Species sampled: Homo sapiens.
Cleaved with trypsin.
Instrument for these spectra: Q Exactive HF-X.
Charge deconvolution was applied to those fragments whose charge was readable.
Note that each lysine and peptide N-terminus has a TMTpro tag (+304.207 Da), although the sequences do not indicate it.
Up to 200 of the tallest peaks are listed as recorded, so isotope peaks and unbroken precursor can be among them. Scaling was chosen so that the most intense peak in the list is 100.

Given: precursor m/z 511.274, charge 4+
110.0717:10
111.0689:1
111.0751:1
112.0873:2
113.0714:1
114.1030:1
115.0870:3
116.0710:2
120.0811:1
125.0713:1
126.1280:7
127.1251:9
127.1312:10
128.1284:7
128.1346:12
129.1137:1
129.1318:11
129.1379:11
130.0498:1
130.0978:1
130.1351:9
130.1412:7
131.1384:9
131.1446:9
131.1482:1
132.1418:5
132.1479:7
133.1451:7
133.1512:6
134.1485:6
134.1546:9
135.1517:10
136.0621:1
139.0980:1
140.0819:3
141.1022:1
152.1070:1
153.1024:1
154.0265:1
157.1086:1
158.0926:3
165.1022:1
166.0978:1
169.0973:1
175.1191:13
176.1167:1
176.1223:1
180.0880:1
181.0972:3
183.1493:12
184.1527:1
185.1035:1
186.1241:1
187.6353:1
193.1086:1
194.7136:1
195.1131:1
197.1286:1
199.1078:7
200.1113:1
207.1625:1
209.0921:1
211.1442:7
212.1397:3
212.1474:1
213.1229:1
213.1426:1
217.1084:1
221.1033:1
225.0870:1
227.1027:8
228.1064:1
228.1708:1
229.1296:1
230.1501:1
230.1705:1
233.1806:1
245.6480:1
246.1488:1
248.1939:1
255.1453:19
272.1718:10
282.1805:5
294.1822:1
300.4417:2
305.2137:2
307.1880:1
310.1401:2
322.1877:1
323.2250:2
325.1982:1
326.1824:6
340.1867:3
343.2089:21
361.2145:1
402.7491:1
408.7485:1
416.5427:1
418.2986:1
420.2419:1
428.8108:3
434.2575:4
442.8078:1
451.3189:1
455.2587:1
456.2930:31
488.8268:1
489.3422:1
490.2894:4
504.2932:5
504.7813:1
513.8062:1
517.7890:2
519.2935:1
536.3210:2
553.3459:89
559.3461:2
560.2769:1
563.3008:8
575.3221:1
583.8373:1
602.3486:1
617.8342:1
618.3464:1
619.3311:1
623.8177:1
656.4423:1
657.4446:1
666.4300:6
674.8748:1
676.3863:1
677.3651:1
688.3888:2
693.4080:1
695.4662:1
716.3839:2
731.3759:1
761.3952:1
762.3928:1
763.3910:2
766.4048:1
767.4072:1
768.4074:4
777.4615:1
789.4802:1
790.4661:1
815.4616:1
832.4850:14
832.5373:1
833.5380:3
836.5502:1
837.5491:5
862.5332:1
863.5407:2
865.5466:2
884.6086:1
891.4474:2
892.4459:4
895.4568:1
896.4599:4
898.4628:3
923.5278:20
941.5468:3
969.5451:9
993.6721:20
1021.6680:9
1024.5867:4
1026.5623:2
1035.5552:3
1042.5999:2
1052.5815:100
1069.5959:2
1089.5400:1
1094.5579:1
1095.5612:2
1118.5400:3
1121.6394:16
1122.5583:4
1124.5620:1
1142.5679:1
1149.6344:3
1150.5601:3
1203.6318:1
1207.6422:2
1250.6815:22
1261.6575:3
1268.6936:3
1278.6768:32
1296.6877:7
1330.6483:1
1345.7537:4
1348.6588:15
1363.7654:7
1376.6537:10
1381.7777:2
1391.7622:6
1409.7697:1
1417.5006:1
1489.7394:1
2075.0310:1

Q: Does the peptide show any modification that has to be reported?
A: Yes, record phosphorylation on T6.

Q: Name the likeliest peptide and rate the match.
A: EELRHT(ph)PELPLAPR
Confidence: 0.99

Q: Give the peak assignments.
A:
immonium H: 110.07
immonium H isotope: 111.08
immonium R-NH3: 112.09
reporter ion: 126.13
reporter ion: 127.13
reporter ion: 127.13
reporter ion: 128.13
reporter ion: 128.13
immonium R: 129.11
reporter ion: 129.13
reporter ion: 129.14
reporter ion: 130.14
reporter ion: 130.14
reporter ion: 131.14
reporter ion: 131.14
reporter ion: 131.15
reporter ion: 132.14
reporter ion: 132.15
reporter ion: 133.15
reporter ion: 133.15
reporter ion: 134.15
reporter ion: 134.15
reporter ion: 135.15
int(AP-CO): 141.10
y1-H2O: 157.11
y1-NH3: 158.09
int(AP): 169.10
y1: 175.12
y1 isotope: 176.12
int(LP-CO): 183.15
int(LP-CO) isotope: 184.15
int(PE-CO): 199.11
int(PE-CO) isotope: 200.11
int(PE-H2O): 209.09
int(LP): 211.14
int(LP) isotope: 212.15
int(PE): 227.10
int(PE) isotope: 228.11
y2-NH3: 255.15
y2: 272.17
int(PLA): 282.18
whole tag: 305.21
y3-H2O: 325.20
y3-NH3: 326.18
int(PEL): 340.19
y3: 343.21
b7^3+: 416.54
b1: 434.26
y4: 456.29
y5-NH3: 536.32
y5: 553.35
b2: 563.30
b7-H3PO4^2+: 575.32
y6: 666.43
b3: 676.39
y7-H2O: 777.46
b4-NH3: 815.46
b4: 832.49
a5: 941.55
b5: 969.55
b6-H3PO4: 1052.58
a6: 1122.56
b7-H3PO4: 1149.63
b6: 1150.56
b8-H3PO4: 1278.68
a8: 1348.66
b8: 1376.65
b9-H3PO4: 1391.76
b9: 1489.74

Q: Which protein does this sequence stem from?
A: Nuclear receptor corepressor 2 (NCOR2, Q9Y618), residues 1431 to 1444.